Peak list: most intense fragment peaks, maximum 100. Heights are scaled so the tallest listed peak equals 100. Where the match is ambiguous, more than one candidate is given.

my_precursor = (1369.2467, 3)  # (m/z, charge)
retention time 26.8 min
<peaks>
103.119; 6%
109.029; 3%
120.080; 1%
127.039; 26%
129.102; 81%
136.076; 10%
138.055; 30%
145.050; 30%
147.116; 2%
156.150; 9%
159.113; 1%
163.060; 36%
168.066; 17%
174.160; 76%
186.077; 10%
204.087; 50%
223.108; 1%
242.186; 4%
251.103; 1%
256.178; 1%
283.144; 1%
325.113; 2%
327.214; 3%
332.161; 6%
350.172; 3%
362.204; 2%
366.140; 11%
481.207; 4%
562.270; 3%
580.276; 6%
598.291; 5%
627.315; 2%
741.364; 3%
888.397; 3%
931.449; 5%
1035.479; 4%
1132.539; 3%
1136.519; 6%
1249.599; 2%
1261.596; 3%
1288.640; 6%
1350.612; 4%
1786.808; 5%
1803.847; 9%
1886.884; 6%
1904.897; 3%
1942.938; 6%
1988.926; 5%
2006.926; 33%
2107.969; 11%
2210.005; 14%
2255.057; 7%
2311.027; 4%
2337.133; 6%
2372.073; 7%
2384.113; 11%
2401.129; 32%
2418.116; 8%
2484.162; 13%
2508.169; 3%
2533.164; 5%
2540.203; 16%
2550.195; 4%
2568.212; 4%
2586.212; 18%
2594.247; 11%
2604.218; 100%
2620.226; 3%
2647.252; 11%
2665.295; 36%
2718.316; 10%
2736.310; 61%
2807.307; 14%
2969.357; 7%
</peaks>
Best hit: VSYFTPGSAQN[Glycan:HexNAc2Hex8]LTFM[Oxidation]NHQGGTK via the M+2 peak [90%]
Mods: an N-glycan of composition HexNAc2Hex8 on N11 and oxidation on M15
Formula: C169H263N31O84S
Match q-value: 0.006
Measured neutral mass: 4104.718 Da (M+2 peak)
Order not shown by the fragments: V1-Y3, P6-N11, H17-Q18, G19-K22
Peak labels: 120.08 = imm F | 129.10 = y(1)-18 | 136.08 = imm Y | 138.06 = oxonium HexNAc fragment | 159.11 = a(2) | 168.07 = oxonium HexNAc-2H2O | 186.08 = oxonium HexNAc-H2O | 204.09 = oxonium HexNAc | 332.16 = b(3)-18 | 350.17 = b(3) | 362.20 = y(4) | 366.14 = oxonium HexHexNAc | 580.28 = b(5)-18 | 598.29 = b(5) | 627.32 = y(6) | 741.36 = y(7) | 888.40 = y(8) | 1035.48 = y(9) | 1136.52 = y(10) | 1249.60 = y(11) | 1786.81 = y(17)-17 | 1803.85 = y(17) | 1886.88 = y(18)-18 | 1904.90 = y(18) | 2401.13 = Y0 | 2604.22 = Y1 | 2807.31 = Y2 | 2969.36 = Y3

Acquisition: Digestion protease: trypsin.